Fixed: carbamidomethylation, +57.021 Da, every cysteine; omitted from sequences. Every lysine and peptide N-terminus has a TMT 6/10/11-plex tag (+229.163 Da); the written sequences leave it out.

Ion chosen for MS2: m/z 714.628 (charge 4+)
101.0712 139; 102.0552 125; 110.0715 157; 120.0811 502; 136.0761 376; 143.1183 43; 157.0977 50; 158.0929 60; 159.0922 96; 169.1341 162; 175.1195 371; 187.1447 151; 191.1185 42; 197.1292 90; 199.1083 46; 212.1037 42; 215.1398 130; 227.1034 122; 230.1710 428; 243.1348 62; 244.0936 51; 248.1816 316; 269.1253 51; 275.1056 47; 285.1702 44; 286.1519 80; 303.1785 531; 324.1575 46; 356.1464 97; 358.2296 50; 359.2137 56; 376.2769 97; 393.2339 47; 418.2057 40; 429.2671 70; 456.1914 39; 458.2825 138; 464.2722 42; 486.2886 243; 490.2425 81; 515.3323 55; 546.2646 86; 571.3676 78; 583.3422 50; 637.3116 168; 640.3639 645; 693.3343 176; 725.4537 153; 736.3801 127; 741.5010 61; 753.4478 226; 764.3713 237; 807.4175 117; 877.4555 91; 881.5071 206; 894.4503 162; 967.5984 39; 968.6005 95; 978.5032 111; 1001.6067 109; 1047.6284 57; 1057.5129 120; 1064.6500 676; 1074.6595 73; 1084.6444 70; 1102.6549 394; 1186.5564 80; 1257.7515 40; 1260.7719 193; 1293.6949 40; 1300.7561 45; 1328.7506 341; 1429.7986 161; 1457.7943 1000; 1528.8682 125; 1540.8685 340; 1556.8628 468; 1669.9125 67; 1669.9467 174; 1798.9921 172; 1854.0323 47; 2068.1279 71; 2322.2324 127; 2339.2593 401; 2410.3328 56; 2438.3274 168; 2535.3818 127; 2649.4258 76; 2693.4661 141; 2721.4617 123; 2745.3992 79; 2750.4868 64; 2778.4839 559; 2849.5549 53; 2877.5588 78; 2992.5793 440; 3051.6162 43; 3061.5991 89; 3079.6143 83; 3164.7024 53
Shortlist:
1. EVEGKTPEEVIEYSAVFWER - 99%
Theoretical neutral mass: 2854.4795 Da; Explained intensity: 40%; Bond coverage: 15 of 19; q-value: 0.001; Protein's organism: Homo sapiens; Neutral mass: 2854.483 Da
Peak identities: 102.0552 = imm(E), 120.0811 = imm(F), 136.0761 = imm(Y), 158.0929 = y1-NH3, 159.0922 = imm(W), 175.1195 = y1, 230.1710 = cleaved tag, 286.1519 = y2-H2O, 356.1464 = int PEE, 359.2137 = b1, 458.2825 = b2, 490.2425 = y3, 637.3116 = y4, 736.3801 = y5, 807.4175 = y6, 894.4503 = y7, 1001.6067 = b5, 1057.5129 = y8, 1074.6595 = a6, 1084.6444 = b6-H2O, 1102.6549 = b6, 1186.5564 = y9, 1300.7561 = a8, 1328.7506 = b8, 1429.7986 = a9, 1457.7943 = b9, 1528.8682 = a10, 1556.8628 = b10, 1669.9467 = b11, 1798.9921 = b12

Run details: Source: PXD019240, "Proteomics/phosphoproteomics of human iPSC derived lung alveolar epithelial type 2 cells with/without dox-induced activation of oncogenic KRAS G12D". Organism of origin: Homo sapiens. Proteolysis: trypsin. Note that the instrument was Q Exactive HF-X. Fragment peaks have been charge-reduced to 1+ wherever their charge could be determined.